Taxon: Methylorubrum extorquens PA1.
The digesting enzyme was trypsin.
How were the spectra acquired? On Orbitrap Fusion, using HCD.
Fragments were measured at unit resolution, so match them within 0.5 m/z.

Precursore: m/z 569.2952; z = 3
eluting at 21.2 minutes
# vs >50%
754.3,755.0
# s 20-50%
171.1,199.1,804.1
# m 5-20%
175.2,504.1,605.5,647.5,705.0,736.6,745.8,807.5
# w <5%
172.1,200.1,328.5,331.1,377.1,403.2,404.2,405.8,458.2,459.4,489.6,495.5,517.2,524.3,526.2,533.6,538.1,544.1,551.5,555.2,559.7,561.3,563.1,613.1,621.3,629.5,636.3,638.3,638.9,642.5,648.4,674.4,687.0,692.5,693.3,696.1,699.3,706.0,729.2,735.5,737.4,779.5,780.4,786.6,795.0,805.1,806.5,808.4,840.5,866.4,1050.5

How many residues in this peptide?
16 residues long.

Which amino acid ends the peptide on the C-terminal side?
R, arginine.

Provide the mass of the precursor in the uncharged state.
First m/z − 1.00728, then × 3: 1704.864 Da.

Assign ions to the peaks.
171.1 (a2+), 175.2 (y1+), 199.1 (b2+), 403.2 (y3+), 504.1 (y4+), 605.5 (y5+), 647.5 (y12++), 692.5 (y6+), 705.0 (y13++), 736.6 (b7-NH3+), 737.4 (b7-NH3+ iso1), 745.8 (y14-H2O++ or y14-NH3++), 754.3 (y14++), 779.5 (y7+), 780.4 (y7+ iso1), 804.1 (y15++), 840.5 (b8+), 866.4 (y8+), 1050.5 (y10+)

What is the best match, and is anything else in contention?
VVVDRSPSSSSTTVER
Confidence: secure, 99%

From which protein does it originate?
Secreted protein (KEC54_17130, A0AAX3WBC0), residues 35 to 50 (not unique: other genes encoding it, 1).

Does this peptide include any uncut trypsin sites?
Uncut after R5; total 1.

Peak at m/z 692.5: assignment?
For m/z 692.5, the assignment is y6+: the last 6 residues (STTVER), charge 1+.

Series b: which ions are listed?
b2 and b8.